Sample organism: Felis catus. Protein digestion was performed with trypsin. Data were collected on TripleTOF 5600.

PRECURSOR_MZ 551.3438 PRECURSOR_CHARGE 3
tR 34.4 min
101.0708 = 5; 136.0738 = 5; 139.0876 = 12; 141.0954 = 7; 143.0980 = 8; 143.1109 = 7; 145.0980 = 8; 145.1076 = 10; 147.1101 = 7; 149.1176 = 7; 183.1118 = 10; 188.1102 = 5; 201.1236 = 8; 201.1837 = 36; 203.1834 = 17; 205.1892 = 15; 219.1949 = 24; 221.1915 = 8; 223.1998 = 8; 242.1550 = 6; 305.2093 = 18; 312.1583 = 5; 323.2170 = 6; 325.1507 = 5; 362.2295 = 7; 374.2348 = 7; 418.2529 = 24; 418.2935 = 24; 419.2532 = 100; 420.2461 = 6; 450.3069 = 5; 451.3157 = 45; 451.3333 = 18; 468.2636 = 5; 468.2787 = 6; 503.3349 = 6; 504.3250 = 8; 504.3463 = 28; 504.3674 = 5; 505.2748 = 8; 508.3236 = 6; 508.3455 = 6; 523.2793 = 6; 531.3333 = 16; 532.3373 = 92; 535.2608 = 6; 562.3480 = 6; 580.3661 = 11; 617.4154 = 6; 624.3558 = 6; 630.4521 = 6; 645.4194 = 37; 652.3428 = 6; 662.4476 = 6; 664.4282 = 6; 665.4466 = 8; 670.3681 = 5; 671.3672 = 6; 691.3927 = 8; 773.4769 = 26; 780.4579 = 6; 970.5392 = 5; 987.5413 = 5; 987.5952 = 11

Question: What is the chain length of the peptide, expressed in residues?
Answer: The peptide is 9 residues long.

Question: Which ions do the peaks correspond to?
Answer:
* 451.32 = y_1
* 665.45 = y_3
* 374.23 = y_7+++
* 419.25 = b_1
* 532.34 = b_2
* 645.42 = b_3
* 773.48 = b_4
* 970.54 = b_6-NH3
* 504.35 = a_2
* 101.07 = Q immonium
* 305.21 = tag ion

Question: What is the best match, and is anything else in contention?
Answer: [iTRAQ8plex]-NLLQVDLTK[iTRAQ8plex]
Match probability: 99%